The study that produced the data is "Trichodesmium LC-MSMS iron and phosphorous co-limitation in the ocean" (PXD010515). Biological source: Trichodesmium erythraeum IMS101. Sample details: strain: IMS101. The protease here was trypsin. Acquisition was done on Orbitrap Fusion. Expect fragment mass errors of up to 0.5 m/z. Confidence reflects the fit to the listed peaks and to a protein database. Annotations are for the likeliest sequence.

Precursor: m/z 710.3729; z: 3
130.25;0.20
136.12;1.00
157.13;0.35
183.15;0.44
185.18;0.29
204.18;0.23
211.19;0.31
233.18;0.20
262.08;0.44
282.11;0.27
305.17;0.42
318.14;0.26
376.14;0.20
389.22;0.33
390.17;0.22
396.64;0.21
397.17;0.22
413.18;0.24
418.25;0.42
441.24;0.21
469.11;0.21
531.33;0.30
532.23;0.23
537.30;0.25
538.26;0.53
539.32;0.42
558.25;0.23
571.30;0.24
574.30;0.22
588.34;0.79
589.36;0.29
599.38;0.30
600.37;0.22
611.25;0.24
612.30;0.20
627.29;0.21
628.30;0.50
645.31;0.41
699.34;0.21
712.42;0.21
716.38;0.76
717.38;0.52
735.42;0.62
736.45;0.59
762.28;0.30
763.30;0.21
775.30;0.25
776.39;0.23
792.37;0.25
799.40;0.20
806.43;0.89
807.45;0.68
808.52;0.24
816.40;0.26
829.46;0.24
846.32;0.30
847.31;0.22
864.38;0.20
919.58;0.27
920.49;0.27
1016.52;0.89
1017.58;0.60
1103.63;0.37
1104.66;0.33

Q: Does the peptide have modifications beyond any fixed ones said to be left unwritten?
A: Yes, this peptide has oxidation on M7.

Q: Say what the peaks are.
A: 204.18 = y2; 305.17 = y3; 418.25 = y4; 531.33 = y5; 588.34 = y6; 735.42 = y7; 806.43 = y8; 919.58 = y9; 1016.52 = y10; 1103.63 = y11; 799.40 = y15++; 262.08 = b2; 376.14 = b3; 645.31 = b6; 792.37 = b7; 571.30 = y6-NH3; 627.29 = b6-H2O; 628.30 = b6-NH3; 775.30 = b7-NH3; 846.32 = b8-NH3; 136.12 = imm. Y; 589.36 = y6 isotope; 1017.58 = y10 isotope

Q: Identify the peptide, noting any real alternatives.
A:
1) FNNVGLM(+15.99)AYSPLAFGILTGK (secure, 99%)

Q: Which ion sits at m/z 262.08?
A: m/z 262.08 is assigned as b2, that is, the first 2 residues (FN), charge 1+.

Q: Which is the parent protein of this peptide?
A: Protein tas (Tery_2669, Q111G2), residues 224 to 243.